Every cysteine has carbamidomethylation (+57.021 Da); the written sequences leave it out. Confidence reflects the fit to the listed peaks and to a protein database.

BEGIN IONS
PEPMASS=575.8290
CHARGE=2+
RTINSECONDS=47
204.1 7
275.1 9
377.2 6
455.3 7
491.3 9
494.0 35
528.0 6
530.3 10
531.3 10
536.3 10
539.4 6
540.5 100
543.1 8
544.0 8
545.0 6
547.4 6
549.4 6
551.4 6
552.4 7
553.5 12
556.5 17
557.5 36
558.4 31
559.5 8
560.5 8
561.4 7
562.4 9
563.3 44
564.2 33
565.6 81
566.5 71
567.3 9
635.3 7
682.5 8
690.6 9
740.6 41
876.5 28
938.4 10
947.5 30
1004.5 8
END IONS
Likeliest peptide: VITALHQIAGQ
Match confidence: strong, 95%
Monoisotopic mass: 1149.6506 Da
Bond coverage: 5 of 10
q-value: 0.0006
Stretches of unproven order: V1-I2, T3-H6, Q7-I8
Peak labels:
mz,ion
204.1,y_2
275.1,y_3
938.4,y_9
635.3,b_6
876.5,b_8
947.5,b_9
1004.5,b_10

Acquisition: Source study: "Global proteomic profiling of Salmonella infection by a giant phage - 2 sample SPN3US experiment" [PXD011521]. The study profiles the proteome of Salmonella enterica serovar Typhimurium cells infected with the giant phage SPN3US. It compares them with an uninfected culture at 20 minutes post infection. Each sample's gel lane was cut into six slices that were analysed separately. Proteins were digested with trypsin. Spectra from LTQ Orbitrap Velos. Fragment masses are of low resolution, good to about 0.5 m/z.